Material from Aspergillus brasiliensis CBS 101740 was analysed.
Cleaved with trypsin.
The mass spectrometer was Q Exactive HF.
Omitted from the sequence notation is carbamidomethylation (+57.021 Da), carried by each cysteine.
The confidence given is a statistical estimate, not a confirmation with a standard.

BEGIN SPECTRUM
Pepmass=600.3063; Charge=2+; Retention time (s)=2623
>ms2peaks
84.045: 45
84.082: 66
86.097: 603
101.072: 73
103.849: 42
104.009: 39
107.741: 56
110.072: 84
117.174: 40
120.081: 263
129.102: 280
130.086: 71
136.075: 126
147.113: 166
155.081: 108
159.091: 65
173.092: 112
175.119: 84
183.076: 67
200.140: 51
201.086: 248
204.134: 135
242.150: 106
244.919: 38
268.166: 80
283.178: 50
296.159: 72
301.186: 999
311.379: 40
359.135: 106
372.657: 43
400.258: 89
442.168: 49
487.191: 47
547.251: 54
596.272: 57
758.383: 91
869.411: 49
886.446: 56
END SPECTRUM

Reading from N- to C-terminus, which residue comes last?
K, lysine.

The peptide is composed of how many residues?
Number of residues: 11.

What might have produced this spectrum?
EAIQDGWVPGK
Probability correct: 0.99

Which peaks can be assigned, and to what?
301.19  y3
86.10  L/I immonium
129.10  y1-H2O
201.09  b2
147.11  y1
204.13  y2
173.09  a2
155.08  internal-PG
242.15  internal-IQ
359.14  internal-DGW
758.38  y7
400.26  y4
101.07  Q immonium
296.16  b3-H2O
130.09  y1-NH3
183.08  b2-H2O
84.08  K-NH3 immonium
159.09  W immonium
596.27  b6-H2O
886.45  y8
283.18  y3-H2O
869.41  y8-NH3
487.19  internal-QDGW
84.05  E-H2O immonium